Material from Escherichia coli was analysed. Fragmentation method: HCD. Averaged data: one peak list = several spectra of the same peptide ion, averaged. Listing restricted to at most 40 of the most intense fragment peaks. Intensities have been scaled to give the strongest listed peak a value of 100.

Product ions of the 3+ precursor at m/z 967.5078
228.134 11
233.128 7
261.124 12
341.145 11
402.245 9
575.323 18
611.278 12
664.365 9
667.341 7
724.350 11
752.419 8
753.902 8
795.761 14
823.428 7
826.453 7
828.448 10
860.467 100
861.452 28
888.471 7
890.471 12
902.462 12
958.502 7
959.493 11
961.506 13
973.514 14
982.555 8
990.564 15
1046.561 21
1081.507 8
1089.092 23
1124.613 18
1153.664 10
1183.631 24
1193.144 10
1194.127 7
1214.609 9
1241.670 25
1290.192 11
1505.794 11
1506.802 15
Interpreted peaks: [(402.245, "y3"), (724.350, "b7"), (752.419, "y13 2+"), (860.467, "y24 3+"), (961.506, "precursor-H2O 3+"), (1089.092, "y20 2+"), (1124.613, "y21 2+"), (1183.631, "b23-H2O 2+"), (1193.144, "y22 2+"), (1241.670, "y23 2+"), (1290.192, "y24 2+")]
Possible sequences:
1. YGTPPHAGLAFGLDRLTMLLTGTDNIR - 90%
Chemical formula: C129H206N36O38S
Calculated mass: 2899.5014 Da
Matched intensity: 44%
Bond coverage: 7 of 26
Source protein: Aspartate--tRNA ligase (aspS, P21889)
Stretches of unproven order: Y1-T3, G8-D14, R15-D24, N25-R27